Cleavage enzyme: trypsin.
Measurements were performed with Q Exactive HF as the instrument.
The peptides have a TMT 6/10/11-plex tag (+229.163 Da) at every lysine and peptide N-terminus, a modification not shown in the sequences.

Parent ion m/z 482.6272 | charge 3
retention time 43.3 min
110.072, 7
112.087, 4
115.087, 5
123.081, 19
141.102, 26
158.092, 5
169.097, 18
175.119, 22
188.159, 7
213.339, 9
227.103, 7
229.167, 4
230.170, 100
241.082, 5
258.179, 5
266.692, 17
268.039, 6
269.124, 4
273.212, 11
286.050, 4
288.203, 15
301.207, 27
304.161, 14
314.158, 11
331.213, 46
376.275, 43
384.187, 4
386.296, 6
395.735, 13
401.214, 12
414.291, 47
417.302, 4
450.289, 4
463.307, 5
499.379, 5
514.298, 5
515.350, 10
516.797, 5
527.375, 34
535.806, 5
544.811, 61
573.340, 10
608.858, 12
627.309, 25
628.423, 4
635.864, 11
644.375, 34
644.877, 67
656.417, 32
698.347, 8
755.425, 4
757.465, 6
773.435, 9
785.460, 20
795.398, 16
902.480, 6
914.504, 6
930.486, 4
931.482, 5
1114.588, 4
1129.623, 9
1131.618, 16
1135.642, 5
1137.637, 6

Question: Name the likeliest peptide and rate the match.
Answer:
1. ALLEEERK (confidence 99%)

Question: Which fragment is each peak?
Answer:
230.170 whole tag
414.291 b2
331.213 y3^2
376.275 y1
527.375 b3
656.417 b4
301.207 b1
785.460 b5
266.692 y2^2
395.735 y4^2
273.212 a1
515.350 y2-17
573.340 y7^2
773.435 y4-17
386.296 a2
914.504 b6
902.480 y5-17
757.465 a5
516.797 y6^2
535.806 b7^2
258.179 y2-17^2
499.379 a3
628.423 a4
112.087 imm(R-17)

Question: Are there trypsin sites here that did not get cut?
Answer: Uncut after R7; total 1.

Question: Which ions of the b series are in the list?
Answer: b1, b2, b3, b4, b5, b6 and b7.

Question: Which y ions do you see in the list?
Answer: y1, y2, y3, y4, y6 and y7.

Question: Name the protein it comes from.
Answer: Sarcolemmal membrane-associated protein (SLMAP, F7BKX2), residues 525 to 532 (shared; other genes: 1).